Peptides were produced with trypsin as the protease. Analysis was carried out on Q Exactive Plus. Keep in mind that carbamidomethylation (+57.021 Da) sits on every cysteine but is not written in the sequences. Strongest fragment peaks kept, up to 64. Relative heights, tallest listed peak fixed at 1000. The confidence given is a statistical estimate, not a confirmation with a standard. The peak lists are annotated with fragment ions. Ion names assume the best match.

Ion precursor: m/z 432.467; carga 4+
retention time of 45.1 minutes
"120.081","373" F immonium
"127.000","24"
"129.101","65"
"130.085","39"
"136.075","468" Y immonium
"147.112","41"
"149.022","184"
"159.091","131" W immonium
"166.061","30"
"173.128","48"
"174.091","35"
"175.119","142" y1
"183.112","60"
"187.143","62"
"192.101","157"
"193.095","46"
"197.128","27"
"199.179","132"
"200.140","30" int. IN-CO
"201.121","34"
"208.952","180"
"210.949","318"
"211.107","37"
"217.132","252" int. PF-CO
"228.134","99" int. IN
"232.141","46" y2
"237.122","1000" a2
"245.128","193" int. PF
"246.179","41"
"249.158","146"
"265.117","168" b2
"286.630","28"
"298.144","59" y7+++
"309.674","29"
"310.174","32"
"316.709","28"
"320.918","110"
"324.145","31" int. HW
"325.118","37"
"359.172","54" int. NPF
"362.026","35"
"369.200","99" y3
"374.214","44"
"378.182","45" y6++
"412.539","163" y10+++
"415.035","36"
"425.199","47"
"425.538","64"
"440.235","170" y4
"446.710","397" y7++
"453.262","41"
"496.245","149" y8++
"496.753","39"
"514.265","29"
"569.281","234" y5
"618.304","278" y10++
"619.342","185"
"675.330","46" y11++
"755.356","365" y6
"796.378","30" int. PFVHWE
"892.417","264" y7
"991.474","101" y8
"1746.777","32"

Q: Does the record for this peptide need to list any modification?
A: No, none.

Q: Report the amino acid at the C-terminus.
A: It is arginine (R).

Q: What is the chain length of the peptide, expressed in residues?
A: 14 residues in total.

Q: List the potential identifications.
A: TYINPFVHWEAHGR (99%)